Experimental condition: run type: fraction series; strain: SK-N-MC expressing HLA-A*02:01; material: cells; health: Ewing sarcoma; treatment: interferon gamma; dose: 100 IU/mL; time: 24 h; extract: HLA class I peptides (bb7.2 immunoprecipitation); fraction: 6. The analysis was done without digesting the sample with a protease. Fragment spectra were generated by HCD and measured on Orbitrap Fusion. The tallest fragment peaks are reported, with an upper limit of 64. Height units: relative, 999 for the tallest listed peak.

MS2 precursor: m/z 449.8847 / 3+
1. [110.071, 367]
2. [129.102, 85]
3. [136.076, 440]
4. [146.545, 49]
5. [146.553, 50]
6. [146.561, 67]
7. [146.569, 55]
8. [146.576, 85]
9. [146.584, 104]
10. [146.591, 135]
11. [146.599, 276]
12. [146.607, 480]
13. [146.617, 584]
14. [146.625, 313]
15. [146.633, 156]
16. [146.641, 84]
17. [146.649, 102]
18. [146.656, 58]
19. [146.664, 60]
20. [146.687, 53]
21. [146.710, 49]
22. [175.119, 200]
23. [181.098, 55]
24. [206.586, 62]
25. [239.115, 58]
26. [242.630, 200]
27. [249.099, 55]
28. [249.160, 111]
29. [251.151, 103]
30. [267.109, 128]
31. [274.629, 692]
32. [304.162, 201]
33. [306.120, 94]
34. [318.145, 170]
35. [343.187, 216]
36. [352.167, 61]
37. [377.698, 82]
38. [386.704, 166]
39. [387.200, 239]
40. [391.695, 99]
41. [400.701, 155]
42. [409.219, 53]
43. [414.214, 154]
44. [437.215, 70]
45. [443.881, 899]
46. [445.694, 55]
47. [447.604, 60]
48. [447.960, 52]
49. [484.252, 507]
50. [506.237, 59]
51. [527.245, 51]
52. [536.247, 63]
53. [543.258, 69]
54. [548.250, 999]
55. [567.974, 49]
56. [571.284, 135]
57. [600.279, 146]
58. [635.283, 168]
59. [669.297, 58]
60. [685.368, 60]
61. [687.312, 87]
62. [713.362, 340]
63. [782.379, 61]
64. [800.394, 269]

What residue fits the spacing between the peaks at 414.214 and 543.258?
The spacing comes out at 129.044. That corresponds to glutamate (E), residue mass 129.043.

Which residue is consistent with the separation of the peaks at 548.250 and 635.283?
Difference 87.033, in line with serine (S) (residue mass 87.032).

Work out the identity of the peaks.
y1 +R 175.12 | y2 +E 304.16 | y4 +PM(ox) 548.25 | y4^2+ 274.63 | y5 +S 635.28 | y5^2+ 318.15 | y9^2+ 536.25 | b3 +YLH 414.21 | b4 +E 543.26 | b5 +G 600.28 | b6 +L 713.36 | b7 +S 800.39 | b7^2+ 400.70 | y3-CH4SO 387.20 | y4-CH4SO 484.25 | y4-CH4SO^2+ 242.63 | y5-CH4SO 571.28 | y9-H2O^2+ 527.25 | b7-H2O 782.38 | b7-H2O^2+ 391.70 | a2 249.16 | a6 685.37 | p-H2O^3+ 443.88 | internal HE-CO 239.12 | internal HE-H2O 249.10 | internal LH 251.15 | internal HE 267.11 | internal LHEG 437.22 | Imm-H 110.07 | Imm-Y 136.08

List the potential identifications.
YLHEGLSPM(ox)ER (high, 99%)

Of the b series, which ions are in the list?
b3, b4, b5, b6 and b7.

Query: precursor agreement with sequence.
The theoretical value, m/z 449.8836, yields a relative error of +2.5 ppm.

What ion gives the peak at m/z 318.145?
Ion y5^2+ is the peak at m/z 318.145: the last 5 residues (SPMER), charge 2+.

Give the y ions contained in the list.
y1, y2, y4, y5 and y9.